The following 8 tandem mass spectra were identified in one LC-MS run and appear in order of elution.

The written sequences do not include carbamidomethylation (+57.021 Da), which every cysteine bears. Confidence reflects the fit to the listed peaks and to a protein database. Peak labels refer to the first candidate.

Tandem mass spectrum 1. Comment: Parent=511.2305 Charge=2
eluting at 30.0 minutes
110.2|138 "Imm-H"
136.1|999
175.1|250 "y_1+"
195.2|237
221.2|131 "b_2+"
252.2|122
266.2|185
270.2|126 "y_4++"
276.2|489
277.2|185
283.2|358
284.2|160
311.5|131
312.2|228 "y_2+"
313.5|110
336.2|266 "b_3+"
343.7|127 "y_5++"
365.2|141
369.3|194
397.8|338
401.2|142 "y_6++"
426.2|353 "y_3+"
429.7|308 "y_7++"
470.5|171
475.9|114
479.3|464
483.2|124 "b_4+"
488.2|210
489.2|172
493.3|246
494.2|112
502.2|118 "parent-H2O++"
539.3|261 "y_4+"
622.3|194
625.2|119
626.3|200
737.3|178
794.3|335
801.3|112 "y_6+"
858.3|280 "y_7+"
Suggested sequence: YGDM[+15.9949]INHR (99%)

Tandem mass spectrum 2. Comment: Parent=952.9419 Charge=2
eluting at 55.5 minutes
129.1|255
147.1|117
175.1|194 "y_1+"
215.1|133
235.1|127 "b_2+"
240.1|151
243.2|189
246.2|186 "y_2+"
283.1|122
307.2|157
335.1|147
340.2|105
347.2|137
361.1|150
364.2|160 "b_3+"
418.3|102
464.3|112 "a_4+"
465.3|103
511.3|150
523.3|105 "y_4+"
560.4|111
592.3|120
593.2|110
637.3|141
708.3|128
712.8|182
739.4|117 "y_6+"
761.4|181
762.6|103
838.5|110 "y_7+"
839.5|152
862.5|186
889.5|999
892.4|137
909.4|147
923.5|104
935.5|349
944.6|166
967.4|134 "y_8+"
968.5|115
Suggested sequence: M[+15.9949]SEKGEFLEVSEYNAR (99%)

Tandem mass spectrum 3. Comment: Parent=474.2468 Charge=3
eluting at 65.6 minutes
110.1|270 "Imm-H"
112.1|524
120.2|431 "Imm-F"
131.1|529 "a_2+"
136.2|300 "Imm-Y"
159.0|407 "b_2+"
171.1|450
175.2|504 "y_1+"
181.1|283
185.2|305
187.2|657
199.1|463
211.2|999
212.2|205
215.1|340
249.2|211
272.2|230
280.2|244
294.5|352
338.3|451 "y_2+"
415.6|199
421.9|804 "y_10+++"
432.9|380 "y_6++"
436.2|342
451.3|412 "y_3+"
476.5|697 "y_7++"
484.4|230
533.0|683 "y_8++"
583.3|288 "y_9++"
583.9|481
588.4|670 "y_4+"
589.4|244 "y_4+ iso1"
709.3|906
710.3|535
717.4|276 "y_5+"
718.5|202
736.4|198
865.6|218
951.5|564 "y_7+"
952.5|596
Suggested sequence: ASPTLSFEHIYR (99%)

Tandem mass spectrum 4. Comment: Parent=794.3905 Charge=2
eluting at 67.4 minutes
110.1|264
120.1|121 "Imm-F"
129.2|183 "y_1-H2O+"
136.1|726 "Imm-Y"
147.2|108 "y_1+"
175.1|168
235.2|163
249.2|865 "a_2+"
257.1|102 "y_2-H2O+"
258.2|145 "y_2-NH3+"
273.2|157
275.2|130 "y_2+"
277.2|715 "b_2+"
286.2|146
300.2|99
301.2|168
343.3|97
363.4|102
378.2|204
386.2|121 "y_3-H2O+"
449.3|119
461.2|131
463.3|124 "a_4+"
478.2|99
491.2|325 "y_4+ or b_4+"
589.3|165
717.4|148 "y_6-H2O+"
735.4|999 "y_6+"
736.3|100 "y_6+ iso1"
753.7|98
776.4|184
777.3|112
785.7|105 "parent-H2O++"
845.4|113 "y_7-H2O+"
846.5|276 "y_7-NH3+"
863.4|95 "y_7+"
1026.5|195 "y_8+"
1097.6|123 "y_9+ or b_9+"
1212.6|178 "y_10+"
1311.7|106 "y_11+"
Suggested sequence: IYVDAYQPFSEQK (99%)

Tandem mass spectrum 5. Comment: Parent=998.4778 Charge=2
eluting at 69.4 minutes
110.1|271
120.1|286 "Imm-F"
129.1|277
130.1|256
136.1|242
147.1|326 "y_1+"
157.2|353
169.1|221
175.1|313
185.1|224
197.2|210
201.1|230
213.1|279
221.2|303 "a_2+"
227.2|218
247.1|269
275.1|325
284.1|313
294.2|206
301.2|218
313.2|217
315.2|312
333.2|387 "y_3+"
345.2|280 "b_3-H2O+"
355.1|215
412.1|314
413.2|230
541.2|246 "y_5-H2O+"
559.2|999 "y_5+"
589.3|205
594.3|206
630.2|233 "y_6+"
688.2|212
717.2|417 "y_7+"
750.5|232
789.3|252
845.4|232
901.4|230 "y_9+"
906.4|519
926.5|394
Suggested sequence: TFNCGVGM[+15.9949]VIALSAPEADK (90%)

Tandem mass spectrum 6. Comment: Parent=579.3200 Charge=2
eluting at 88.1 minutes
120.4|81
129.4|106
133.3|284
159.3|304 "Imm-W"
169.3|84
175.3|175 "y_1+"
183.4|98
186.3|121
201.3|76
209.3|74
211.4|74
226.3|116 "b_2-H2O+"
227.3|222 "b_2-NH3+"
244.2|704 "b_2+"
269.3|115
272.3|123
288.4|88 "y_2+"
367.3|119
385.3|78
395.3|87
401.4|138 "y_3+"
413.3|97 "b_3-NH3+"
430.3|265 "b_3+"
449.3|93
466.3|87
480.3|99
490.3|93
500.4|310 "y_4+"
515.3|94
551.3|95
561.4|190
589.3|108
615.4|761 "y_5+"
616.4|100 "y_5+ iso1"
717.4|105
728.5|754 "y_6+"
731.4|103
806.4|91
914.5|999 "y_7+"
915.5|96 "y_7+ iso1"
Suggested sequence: DQWIDVLLR (99%)

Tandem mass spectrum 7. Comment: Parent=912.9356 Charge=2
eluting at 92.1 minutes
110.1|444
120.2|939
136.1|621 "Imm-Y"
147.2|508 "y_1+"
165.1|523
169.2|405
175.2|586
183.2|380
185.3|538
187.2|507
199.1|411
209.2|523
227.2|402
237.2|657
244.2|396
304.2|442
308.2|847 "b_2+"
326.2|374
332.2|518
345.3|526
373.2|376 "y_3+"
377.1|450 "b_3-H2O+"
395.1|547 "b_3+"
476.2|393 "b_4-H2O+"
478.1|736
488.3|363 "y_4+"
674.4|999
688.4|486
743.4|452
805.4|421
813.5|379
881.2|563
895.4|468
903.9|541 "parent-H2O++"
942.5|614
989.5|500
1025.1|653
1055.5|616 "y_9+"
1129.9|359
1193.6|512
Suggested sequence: FCSVEM[+15.9949]GSFYLDIIK (90%)

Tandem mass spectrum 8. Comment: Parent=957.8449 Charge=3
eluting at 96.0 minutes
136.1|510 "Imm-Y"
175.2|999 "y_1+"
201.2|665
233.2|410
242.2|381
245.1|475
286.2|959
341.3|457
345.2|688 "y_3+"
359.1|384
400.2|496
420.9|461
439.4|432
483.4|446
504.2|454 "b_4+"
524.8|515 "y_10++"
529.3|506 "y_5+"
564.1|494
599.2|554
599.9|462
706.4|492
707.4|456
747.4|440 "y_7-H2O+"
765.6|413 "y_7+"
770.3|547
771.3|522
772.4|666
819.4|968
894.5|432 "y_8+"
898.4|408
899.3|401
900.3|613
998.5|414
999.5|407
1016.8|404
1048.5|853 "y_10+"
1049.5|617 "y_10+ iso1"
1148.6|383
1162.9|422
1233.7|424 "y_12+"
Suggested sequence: YPDQPINALNALSLQANPGEHVAILGR (90%)

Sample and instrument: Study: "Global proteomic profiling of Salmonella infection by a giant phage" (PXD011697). Origin (species): Salmonella phage SPN3US. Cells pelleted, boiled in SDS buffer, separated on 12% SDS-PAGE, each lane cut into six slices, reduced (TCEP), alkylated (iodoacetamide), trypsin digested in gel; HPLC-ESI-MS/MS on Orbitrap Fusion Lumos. Recorded for this sample: material: cells; medium: M9CA medium with glucose. Proteolysis was carried out with trypsin. Measured on Orbitrap Fusion Lumos. Low-resolution MS/MS; allow 0.5 m/z on fragment masses.